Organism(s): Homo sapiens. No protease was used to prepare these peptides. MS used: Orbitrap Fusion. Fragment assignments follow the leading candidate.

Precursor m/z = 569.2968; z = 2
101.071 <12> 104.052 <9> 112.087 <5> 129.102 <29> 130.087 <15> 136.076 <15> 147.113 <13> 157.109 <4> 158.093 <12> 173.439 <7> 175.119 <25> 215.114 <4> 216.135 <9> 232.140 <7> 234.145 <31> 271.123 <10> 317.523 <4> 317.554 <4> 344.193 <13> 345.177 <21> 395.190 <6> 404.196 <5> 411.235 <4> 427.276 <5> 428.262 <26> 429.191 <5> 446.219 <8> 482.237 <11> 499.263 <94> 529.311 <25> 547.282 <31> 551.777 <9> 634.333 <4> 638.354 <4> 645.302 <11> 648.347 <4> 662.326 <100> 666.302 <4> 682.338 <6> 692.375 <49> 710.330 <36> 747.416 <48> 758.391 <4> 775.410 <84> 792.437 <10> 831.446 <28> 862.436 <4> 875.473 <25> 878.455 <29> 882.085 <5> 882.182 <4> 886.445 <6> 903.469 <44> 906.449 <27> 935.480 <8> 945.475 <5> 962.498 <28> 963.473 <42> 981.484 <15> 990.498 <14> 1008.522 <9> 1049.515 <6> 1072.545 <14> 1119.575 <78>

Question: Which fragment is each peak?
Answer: 104.052 imm. M; 112.087 imm. R-NH3; 136.076 imm. Y; 157.109 y1-H2O; 158.093 y1-NH3; 175.119 y1; 215.114 y2-NH3; 232.140 y2; 395.190 b7-H2O^2; 404.196 b7^2; 411.235 y4-NH3; 428.262 y4; 429.191 b4-NH3; 446.219 b4; 482.237 b9^2; 529.311 y5; 682.338 a6; 692.375 y6; 710.330 b6; 831.446 y7-NH3; 878.455 a8; 906.449 b8; 935.480 a9; 963.473 b9; 1049.515 y9-NH3

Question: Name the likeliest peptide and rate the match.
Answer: ASMRYTPVGR (near certain)
Another precursor seems to contribute: RVQDYIQSK (2+), giving 147.113 y1; 234.145 y2; 499.263 b4; 638.354 y5; 662.326 b5; 775.410 b6; 903.469 b7; 990.498 b8